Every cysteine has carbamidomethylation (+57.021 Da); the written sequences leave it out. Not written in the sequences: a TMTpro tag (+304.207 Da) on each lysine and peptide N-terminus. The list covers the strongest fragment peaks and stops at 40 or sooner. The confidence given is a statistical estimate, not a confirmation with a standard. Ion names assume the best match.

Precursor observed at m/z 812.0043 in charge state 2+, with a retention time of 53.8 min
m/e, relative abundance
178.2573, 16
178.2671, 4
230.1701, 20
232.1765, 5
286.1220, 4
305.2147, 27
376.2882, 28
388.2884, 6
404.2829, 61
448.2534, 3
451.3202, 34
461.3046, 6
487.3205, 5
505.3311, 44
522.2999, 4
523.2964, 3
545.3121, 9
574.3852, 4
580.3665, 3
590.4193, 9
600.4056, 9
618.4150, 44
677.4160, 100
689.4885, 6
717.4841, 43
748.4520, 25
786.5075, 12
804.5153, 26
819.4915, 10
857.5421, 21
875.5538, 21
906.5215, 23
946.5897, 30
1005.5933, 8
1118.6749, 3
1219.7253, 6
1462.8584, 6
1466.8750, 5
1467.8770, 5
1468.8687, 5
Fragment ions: y1 +K (451.3202); y2 +E (580.3665); y3 +P (677.4160); y4 +A (748.4520); y5 +A (819.4915); y6 +S (906.5215); y7 +V (1005.5933); y8 +L (1118.6749); y9 +T (1219.7253); b1 +V (404.2829); b2 +T (505.3311); b3 +L (618.4150); b4 +V (717.4841); b5 +S (804.5153); b6 +A (875.5538); b7 +A (946.5897); b2-H2O (487.3205); b3-H2O (600.4056); b5-H2O (786.5075); b6-H2O (857.5421); a1 (376.2882); a3 (590.4193); a4 (689.4885); intact tag (305.2147)
Best match: VTLVSAAPEK (prob. 99%)
Chemical formula: C61[13C]14H129N13[15N]4O21; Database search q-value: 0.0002; Protein: Acyl-coenzyme A thioesterase 13 (Acot13, Q9CQR4); Position in protein: 28-37; Measured neutral mass: 1621.994 Da

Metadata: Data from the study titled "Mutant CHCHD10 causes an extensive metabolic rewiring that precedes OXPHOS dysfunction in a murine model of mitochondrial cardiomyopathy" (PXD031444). The analysed material came from Mus musculus. Experimental condition: material: heart. The proteins underwent trypsin digestion. How were the spectra acquired? On Orbitrap Fusion Lumos, using HCD.